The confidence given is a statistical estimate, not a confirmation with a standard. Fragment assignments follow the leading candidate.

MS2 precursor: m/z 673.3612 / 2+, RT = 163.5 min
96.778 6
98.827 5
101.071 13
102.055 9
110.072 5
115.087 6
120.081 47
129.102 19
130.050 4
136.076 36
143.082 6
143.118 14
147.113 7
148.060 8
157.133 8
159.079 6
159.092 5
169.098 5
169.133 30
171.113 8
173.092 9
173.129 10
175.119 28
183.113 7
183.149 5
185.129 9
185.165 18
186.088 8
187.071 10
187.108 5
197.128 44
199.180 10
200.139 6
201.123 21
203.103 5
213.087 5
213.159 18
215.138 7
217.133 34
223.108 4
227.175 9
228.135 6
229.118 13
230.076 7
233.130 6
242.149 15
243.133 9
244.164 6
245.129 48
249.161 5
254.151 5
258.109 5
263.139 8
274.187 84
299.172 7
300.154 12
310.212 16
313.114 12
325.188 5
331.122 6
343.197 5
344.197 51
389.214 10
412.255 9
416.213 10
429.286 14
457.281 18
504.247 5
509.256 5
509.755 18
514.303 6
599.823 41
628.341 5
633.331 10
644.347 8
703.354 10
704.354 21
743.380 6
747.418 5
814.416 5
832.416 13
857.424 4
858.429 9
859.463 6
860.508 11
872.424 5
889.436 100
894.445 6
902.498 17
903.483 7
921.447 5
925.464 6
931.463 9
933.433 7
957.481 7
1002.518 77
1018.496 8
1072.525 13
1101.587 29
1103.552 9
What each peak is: 889.44 y8 | 274.19 y2 | 1002.52 y9 | 344.20 b3 | 245.13 b2 | 120.08 Imm-F | 197.13 int(PV) | 599.82 y11^2 | 217.13 a2 | 169.13 int(PV-CO) | 1101.59 y10 | 175.12 y1 | 704.35 y6 | 201.12 int(SL) | 185.17 int(VI-CO) | 457.28 b4 | 213.16 int(VI) | 310.21 int(PVI) | 143.12 int(IG-CO) | 429.29 a4 | 229.12 int(LD) | 101.07 Imm-Q | 1072.53 b10 | 832.42 y7 | 173.13 int(SL-CO) | 389.21 y3 | 171.11 int(IG) | 186.09 int(GQ) | 183.11 int(SL-H2O) | 299.17 int(IGQ) | 514.30 b5
What it could be:
  FPVIGQSLDDVR	secure
Error: +3.0 ppm | Explained intensity: 61% | Bonds covered: 9 of 11 | Precursor neutral mass: 1344.708 Da | Order not shown by the fragments: S7-D9

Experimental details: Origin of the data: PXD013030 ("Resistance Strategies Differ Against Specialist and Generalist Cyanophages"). Recorded for this sample: organism: Synechococcus; treatment: cyanophage infection. The sample was digested using trypsin. MS2 spectra: HCD, acquired on Q Exactive.